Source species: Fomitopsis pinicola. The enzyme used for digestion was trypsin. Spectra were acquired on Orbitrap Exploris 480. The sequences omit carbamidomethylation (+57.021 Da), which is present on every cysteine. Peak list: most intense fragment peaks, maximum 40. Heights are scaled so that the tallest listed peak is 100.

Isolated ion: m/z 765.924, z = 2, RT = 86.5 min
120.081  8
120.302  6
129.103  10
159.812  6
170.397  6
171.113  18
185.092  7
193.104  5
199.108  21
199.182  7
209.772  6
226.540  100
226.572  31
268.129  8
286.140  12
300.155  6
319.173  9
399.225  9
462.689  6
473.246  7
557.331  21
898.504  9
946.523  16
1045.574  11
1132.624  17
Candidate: TPSLSVFLEPELAK - 90%
Modifications: none | Elemental formula: C71H115N15O22 | Theoretical neutral mass: 1529.8341 Da | Explained intensity: 38% | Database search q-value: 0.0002 | Precursor neutral mass: 1529.833 Da
What each peak is: 120.081 = Imm-F | 129.103 = y1-H2O | 171.113 = a2 | 199.108 = b2 | 268.129 = b3-H2O | 286.140 = b3 | 399.225 = b4 | 557.331 = y5 | 946.523 = y8 | 1132.624 = y10